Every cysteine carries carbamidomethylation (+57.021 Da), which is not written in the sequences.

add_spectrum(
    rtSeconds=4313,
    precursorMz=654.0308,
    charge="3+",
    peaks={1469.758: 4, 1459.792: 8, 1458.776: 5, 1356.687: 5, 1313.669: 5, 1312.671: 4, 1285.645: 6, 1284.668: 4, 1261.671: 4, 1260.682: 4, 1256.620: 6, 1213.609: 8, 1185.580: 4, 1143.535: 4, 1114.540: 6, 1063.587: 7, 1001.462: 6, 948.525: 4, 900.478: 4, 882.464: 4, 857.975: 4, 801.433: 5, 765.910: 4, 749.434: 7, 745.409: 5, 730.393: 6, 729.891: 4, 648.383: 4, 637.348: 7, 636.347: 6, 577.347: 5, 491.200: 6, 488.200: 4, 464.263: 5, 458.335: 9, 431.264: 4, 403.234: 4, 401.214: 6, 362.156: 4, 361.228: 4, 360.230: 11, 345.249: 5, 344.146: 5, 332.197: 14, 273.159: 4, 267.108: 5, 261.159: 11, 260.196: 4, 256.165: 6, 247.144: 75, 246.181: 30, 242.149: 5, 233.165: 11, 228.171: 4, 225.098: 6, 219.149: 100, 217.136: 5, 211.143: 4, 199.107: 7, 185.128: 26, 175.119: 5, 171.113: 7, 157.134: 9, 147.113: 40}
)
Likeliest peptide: VFLAAPTSSDERLDLVVK - 99%
PTMs: none
Elemental formula: C88H146N22O28
Monoisotopic mass: 1959.0677 Da
Intensity explained: 66%
Backbone bonds with an ion: 9 of 17
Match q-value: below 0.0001
Source protein: Tryptophan synthase alpha chain (trpA, A0AAJ5VEB7)
Residues: 150-167
Peak labels: y1 (147.113) | y2 (246.181) | y3 (345.249) | y4 (458.335) | y11 (1260.682) | y13 (1458.776) | y13++ (729.891) | b2 (247.144) | b3 (360.230) | b4 (431.264) | y2-H2O (228.171) | b12-H2O (1256.620) | a2 (219.149) | LA-CO internal (157.134) | PT-CO internal (171.113) | LA internal (185.128) | PT internal (199.107) | FL-CO internal (233.165) | LAA internal (256.165) | FL internal (261.159) | FLA internal (332.197) | FLAA internal (403.234) | PTSSD internal (488.200) | y13++ isotope (730.393)

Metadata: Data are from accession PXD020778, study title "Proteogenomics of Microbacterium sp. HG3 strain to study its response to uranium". The sample comes from Microbacterium sp. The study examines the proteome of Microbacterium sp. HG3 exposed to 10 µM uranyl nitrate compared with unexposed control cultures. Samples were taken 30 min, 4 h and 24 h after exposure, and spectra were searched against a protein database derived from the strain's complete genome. Recorded for this sample: strain: HG3. Digestion was done with trypsin. Recorded on Q Exactive HF.